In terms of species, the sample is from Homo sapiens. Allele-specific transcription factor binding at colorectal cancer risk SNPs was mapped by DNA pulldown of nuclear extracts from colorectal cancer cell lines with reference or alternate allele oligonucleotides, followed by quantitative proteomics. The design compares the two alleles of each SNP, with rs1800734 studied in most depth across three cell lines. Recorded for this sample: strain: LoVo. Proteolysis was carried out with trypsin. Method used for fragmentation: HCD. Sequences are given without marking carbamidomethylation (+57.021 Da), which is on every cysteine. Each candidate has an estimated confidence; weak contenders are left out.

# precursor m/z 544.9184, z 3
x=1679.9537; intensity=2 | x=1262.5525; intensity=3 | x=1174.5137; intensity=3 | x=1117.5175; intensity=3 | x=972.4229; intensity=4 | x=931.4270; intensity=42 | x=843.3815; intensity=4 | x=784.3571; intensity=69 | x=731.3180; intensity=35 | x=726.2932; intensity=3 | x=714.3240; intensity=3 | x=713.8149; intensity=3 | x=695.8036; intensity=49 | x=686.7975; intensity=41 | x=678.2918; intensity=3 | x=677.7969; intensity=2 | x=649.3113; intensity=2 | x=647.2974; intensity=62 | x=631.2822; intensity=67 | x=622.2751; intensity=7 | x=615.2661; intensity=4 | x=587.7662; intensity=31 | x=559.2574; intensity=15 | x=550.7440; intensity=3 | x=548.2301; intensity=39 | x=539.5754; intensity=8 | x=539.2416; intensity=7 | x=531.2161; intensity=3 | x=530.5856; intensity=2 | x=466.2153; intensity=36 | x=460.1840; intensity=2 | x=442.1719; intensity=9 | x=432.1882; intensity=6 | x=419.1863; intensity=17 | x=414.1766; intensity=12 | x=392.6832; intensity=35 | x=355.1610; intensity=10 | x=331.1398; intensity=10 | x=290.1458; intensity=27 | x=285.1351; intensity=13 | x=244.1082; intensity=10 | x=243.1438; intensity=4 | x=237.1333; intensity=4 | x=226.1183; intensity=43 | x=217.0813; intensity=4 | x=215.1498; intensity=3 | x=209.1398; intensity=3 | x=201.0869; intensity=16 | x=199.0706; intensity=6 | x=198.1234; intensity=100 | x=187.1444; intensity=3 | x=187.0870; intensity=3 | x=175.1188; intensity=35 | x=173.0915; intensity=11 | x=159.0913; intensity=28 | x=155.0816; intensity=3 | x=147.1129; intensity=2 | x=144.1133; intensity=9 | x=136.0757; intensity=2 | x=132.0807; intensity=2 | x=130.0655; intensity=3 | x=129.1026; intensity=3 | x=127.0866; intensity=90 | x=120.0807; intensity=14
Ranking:
* [Carbamyl]-KAESGWFHVEEDR, 99%
Modified residues: carbamylation on the N-terminus
Chemical formula: C71H101N21O24
Theoretical neutral mass: 1631.7328 Da
Explained intensity: 75%
Cleavages seen: 12 of 12
Protein match: 17S U2 SnRNP complex component HTATSF1 (HTATSF1, O43719)
Location: 119-131
Organism: Homo sapiens
Neutral mass: 1631.733 Da
Annotation: 120.0807 (immonium F), 144.1133 (a1), 159.0913 (immonium W), 173.0915 (int. AE-CO), 175.1188 (y1), 199.0706 (int. ES-H2O), 201.0869 (int. AE), 209.1398 (int. HV-CO), 215.1498 (a2), 217.0813 (int. ES), 226.1183 (b2-NH3), 237.1333 (int. HV), 243.1438 (b2), 244.1082 (int. GW), 285.1351 (int. FH), 290.1458 (y2), 331.1398 (int. SGW), 355.1610 (b3-NH3), 392.6832 (y6++), 419.1863 (y3), 460.1840 (int. ESGW), 466.2153 (y7++), 539.2416 (p-NH3+++), 539.5754 (p-NH3+++ iso1), 548.2301 (y4), 550.7440 (y8-NH3++), 559.2574 (y8++), 587.7662 (y9++), 622.2751 (y10-H2O++), 631.2822 (y10++), 647.2974 (y5), 686.7975 (y11-H2O++), 695.8036 (y11++), 731.3180 (y12++), 784.3571 (y6), 931.4270 (y7), 1117.5175 (y8), 1174.5137 (y9)